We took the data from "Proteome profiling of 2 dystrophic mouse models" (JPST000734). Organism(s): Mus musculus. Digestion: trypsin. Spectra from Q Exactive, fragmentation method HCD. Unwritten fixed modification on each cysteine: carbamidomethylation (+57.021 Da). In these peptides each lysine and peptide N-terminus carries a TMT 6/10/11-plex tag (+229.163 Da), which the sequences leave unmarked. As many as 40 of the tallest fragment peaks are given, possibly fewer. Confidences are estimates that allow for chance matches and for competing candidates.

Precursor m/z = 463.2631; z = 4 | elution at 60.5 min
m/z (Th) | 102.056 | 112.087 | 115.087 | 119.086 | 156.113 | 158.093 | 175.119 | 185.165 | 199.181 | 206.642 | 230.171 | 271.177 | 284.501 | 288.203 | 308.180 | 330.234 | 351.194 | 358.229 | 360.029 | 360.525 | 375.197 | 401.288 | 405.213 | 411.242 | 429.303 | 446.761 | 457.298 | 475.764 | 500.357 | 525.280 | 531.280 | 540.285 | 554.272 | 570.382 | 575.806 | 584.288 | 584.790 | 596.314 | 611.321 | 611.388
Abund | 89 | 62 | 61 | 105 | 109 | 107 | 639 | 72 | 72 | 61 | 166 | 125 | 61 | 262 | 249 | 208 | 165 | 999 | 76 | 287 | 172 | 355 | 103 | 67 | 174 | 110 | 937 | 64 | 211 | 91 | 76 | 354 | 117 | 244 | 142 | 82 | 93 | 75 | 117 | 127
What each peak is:
102.056,E immonium
112.087,R-NH3 immonium
158.093,y1-NH3
175.119,y1
230.171,cleaved tag
271.177,y2-NH3
288.203,y2
330.234,a1
358.229,b1
401.288,y3
429.303,a2
457.298,b2
500.357,y4
570.382,b3
584.288,y11^2
584.790,y11^2+i
611.388,y5-H2O
Top hit: QVLLSAAEAAEVILR, carrying a calcium ion in place of two protons (+37.947 Da) at an undetermined site
P(correct): 0.90
Not ruled out: none found
Neutral mass: 1849.023 Da